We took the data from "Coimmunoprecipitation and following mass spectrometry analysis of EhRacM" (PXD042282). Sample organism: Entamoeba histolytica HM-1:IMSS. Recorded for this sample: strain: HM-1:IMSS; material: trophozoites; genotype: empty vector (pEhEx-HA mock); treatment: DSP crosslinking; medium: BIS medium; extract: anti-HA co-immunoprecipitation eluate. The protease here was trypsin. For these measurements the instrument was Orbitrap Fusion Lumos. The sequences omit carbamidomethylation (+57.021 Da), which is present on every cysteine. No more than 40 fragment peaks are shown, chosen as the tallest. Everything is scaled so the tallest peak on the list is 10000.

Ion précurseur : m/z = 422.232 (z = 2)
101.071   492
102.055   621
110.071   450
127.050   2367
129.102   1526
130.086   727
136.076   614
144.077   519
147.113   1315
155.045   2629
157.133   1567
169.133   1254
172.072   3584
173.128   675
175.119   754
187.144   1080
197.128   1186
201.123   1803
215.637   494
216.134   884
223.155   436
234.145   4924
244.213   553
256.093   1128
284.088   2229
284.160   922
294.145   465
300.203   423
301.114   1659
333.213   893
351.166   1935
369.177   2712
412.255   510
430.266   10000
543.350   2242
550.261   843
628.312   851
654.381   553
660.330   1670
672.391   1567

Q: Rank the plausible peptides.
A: GNELPVSK
Reliability: confident
Other contenders: none found

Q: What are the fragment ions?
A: 430.266 is y4, 234.145 is y2, 172.072 is b2, 155.045 is b2-NH3, 543.350 is y5, 284.088 is b3-NH3, 301.114 is b3, 672.391 is y6, 129.102 is y1-H2O, 147.113 is y1, 169.133 is internal-PV-CO, 197.128 is internal-PV, 284.160 is internal-PVS, 333.213 is y3, 216.134 is y2-H2O, 130.086 is y1-NH3, 102.055 is immonium E, 654.381 is y6-H2O, 144.077 is a2, 412.255 is y4-H2O, 215.637 is y4++